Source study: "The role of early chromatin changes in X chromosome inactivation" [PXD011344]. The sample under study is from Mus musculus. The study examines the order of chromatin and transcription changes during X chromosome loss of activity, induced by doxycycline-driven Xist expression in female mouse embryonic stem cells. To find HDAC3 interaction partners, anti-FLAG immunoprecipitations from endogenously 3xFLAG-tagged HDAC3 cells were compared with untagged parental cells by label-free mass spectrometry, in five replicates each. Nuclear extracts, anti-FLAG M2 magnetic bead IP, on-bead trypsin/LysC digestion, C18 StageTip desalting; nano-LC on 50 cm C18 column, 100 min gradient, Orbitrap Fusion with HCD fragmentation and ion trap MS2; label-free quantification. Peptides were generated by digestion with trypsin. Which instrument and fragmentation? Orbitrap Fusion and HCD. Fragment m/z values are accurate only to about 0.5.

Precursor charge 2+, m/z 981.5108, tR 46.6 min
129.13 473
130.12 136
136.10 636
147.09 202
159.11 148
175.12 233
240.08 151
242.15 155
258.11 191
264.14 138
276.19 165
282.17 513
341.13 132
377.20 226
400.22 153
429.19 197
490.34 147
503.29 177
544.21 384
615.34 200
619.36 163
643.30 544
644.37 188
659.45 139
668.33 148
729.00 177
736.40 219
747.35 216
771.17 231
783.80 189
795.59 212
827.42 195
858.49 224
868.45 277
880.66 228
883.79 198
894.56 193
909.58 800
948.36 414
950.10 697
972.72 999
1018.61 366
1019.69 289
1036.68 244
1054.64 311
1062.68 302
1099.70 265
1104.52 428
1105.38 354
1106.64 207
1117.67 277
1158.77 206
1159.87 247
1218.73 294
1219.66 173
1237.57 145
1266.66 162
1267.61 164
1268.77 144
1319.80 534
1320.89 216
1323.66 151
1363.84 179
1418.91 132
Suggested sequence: SGHFDVTTVASIKEITEK
Match confidence: 99%
Lower-ranked matches: none
Elemental formula: C86H140N22O30
Source protein: Disks large homolog 5 (Dlg5, E9Q9R9)
Residues: 1797-1814
Organism: Mus musculus
Peak identities: 129.13: y1-H2O, 147.09: y1, 258.11: y2-H2O, 264.14: b3-H2O, 276.19: y2, 282.17: b3, 377.20: y3, 429.19: b4, 490.34: y4, 544.21: b5, 615.34: a6, 619.36: y5, 643.30: b6, 644.37: b6 isotope, 747.35: y6, 827.42: b8-H2O, 909.58: y16^2+, 972.72: parent-H2O^2+, 1018.61: y9, 1019.69: y9 isotope, 1099.70: y10-H2O, 1117.67: y10, 1218.73: y11, 1219.66: y11 isotope, 1319.80: y12, 1320.89: y12 isotope, 1418.91: y13